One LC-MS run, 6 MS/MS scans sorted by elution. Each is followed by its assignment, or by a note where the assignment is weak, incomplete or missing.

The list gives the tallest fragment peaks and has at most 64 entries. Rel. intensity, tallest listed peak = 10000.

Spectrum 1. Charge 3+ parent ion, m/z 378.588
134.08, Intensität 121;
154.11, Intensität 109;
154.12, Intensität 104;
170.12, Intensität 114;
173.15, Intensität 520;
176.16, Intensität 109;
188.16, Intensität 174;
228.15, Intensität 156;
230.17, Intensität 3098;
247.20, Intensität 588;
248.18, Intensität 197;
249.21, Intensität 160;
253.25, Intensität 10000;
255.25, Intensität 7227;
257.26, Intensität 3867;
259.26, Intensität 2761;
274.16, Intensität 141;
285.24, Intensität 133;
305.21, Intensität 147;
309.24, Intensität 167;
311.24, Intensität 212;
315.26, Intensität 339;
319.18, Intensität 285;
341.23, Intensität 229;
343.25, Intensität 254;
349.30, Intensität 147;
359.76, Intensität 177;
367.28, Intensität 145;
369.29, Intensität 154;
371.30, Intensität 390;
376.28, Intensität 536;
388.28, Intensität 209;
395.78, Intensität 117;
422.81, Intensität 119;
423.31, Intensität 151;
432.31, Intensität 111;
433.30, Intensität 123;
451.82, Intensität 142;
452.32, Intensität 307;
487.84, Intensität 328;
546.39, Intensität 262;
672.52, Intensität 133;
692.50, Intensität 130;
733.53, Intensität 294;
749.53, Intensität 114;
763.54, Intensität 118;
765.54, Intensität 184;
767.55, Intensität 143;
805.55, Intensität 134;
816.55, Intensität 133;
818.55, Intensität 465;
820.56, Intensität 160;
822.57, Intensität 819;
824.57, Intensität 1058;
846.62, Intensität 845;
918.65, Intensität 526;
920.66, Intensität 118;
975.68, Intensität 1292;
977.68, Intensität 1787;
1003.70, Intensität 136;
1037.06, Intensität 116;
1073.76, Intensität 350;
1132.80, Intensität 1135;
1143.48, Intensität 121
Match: unidentified
Measured neutral mass: 1132.742 Da

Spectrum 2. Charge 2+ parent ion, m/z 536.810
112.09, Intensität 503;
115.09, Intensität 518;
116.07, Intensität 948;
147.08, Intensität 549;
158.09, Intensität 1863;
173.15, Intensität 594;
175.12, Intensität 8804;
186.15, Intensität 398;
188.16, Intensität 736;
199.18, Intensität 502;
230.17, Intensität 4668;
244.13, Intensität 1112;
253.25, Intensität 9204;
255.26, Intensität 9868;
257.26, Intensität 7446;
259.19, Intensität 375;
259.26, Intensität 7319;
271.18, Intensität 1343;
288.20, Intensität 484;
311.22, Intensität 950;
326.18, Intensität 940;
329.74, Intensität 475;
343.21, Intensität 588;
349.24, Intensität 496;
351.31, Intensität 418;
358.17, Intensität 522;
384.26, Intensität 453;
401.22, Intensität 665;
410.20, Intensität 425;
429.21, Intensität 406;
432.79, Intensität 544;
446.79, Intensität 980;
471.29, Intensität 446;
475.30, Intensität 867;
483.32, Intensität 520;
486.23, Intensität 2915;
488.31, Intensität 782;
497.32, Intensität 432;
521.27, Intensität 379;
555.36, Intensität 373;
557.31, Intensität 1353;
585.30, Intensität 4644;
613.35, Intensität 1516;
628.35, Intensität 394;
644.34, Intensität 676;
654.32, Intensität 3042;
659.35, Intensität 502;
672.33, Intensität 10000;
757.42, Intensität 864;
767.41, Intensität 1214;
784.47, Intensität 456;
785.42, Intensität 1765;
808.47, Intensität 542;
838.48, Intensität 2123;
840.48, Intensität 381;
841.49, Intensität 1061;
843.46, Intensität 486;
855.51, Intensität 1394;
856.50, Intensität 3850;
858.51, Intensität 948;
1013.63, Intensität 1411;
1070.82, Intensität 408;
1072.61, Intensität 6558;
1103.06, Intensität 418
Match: [TMT6plex]-M[Oxidation]AHSLIR
Reliability: possible
Measured neutral mass: 1071.605 Da
What each peak is:
- imm. R-NH3, 112.09
- y1-NH3, 158.09
- y1, 175.12
- whole tag, 230.17
- y2-NH3, 271.18
- y2, 288.20
- y3-NH3, 384.26
- y4-NH3, 471.29
- y4, 488.31
- a3, 557.31
- b3, 585.30
- a4, 644.34
- b4-H2O, 654.32
- b4, 672.33
- a5, 757.42
- b5-H2O, 767.41
- b5, 785.42
- precursor, 1072.61

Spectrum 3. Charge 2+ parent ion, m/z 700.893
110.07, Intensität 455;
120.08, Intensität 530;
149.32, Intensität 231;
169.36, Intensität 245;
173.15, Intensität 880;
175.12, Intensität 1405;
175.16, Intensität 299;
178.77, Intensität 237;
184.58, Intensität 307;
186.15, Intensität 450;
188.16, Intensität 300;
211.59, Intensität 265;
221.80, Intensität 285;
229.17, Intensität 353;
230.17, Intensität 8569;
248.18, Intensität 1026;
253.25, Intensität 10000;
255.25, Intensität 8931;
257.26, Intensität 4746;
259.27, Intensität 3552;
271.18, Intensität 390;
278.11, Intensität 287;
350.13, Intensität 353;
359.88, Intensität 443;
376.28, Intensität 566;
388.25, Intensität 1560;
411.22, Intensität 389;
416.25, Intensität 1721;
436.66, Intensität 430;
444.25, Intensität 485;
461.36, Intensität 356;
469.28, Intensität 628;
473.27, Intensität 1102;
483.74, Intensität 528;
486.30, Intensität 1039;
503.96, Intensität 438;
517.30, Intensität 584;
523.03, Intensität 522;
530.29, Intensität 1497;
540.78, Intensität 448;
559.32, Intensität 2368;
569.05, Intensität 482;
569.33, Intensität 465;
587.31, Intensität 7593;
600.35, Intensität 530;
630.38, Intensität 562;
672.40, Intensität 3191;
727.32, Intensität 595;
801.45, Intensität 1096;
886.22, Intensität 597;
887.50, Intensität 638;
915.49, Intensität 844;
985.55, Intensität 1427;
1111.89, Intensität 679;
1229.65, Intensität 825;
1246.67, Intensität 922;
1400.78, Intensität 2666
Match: [TMT6plex]-WTLGNNPTLR
Reliability: probable
Elemental formula: C60[13C]4H102N17[15N]O17 | Measured neutral mass: 1399.771 Da
What each peak is:
- y1, 175.12
- whole tag, 230.17
- y2-NH3, 271.18
- a1, 388.25
- b1, 416.25
- y4-NH3, 469.28
- y4, 486.30
- b2, 517.30
- y5, 600.35
- b3, 630.38
- b5, 801.45
- a6, 887.50
- b6, 915.49
- y9, 985.55
- precursor, 1400.78

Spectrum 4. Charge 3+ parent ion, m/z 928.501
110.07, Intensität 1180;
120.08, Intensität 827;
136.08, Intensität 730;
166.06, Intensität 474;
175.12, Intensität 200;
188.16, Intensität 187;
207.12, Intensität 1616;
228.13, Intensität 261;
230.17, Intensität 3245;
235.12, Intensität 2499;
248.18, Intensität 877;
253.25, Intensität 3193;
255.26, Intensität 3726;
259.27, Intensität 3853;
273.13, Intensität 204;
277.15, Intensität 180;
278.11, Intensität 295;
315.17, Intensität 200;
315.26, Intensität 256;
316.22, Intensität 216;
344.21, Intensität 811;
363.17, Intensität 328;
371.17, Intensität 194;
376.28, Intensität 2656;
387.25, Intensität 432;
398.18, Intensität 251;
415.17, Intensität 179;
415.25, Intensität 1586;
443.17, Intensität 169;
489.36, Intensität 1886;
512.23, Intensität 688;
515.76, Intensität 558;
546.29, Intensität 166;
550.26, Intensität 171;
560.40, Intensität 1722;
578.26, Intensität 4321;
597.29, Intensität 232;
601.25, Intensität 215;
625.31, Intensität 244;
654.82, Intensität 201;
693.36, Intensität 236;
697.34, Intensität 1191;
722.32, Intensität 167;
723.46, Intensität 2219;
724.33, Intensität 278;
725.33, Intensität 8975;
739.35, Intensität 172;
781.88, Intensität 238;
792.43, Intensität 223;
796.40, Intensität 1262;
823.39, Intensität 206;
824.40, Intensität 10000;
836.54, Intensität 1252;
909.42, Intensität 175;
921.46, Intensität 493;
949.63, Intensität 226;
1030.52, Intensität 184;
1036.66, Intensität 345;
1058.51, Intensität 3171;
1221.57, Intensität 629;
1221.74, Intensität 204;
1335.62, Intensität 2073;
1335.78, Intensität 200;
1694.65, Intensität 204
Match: no reliable match
Measured neutral mass: 2782.481 Da

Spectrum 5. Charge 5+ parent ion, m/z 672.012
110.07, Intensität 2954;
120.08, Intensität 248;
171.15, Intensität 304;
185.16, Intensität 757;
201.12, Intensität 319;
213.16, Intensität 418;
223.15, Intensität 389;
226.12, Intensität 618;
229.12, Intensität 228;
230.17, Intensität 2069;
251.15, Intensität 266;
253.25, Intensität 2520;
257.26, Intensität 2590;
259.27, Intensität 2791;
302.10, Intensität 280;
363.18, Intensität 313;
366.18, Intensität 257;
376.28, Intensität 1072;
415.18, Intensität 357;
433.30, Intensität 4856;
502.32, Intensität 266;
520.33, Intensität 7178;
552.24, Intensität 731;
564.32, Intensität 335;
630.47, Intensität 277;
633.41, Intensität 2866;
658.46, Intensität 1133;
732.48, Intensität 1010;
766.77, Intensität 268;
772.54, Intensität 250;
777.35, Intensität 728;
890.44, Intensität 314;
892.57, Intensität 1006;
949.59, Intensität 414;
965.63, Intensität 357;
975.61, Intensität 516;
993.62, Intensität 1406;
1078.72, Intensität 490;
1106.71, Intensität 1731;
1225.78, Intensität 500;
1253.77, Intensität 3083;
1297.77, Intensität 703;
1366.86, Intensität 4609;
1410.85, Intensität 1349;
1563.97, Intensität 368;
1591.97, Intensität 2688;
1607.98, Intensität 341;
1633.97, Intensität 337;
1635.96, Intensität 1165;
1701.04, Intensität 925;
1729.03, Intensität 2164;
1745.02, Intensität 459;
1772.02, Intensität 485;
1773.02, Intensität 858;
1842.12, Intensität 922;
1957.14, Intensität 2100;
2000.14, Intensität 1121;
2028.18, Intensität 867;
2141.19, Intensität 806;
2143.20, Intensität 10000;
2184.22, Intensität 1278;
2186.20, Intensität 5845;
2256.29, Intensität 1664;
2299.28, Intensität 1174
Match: none found
Measured neutral mass: 3355.024 Da

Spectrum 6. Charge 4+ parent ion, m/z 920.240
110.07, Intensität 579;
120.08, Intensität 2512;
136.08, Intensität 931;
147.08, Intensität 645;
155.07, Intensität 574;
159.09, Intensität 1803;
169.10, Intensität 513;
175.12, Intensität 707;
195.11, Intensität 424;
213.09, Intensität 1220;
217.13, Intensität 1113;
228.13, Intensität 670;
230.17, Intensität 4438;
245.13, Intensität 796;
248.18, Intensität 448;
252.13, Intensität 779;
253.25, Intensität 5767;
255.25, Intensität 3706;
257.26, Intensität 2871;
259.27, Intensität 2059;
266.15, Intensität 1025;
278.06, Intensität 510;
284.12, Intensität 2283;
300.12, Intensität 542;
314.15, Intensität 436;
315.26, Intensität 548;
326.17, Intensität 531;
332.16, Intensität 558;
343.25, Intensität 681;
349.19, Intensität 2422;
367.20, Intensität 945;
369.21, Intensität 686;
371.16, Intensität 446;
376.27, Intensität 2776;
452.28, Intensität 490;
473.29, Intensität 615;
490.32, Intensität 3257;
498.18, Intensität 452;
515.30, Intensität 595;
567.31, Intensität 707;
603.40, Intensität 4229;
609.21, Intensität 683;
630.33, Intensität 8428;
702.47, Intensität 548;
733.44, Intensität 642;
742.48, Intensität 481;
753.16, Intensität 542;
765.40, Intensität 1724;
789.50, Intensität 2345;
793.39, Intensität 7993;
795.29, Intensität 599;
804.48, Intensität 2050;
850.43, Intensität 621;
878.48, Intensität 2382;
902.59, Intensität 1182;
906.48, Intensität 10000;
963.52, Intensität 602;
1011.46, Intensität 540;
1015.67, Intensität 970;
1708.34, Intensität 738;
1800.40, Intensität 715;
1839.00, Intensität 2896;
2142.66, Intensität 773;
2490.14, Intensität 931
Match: [+229.1629]-LGDDYIPPATLSPDALPFSC[+45.9877]QWILSVLNK[+229.1629]
Reliability: probable
Measured neutral mass: 3676.931 Da
What each peak is:
- imm. F, 120.08
- imm. Y, 136.08
- imm. W, 159.09
- int. PA, 169.10
- int. PP, 195.11
- int. PD, 213.09
- int. PF-CO, 217.13
- int. LN, 228.13
- whole tag, 230.17
- int. PF, 245.13
- int. PPA, 266.15
- int. C[+45.9877]Q, 278.06
- int. PDA, 284.12
- int. SPD, 300.12
- int. PFS-H2O, 314.15
- a1, 315.26
- int. PFS, 332.16
- b1, 343.25
- int. PPAT, 367.20
- int. SPDA, 371.16
- y1, 376.27
- y2-NH3, 473.29
- y2, 490.32
- b3, 515.30
- int. PPATLS, 567.31
- y3, 603.40
- int. PFSC[+45.9877]Q, 609.21
- b4, 630.33
- y4, 702.47
- a5, 765.40
- y5, 789.50
- b5, 793.39
- int. PFSC[+45.9877]QW, 795.29
- a6, 878.48
- y6, 902.59
- b6, 906.48
- y7, 1015.67

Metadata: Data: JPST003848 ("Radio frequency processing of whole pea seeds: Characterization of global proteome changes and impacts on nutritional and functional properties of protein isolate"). The material is from Lathyrus oleraceus subsp. oleraceus. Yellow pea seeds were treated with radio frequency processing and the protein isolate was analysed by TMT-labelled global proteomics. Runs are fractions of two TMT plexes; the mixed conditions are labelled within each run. Experimental condition: material: seed protein isolate. Protease used: trypsin. Mass spectrometer: Q Exactive.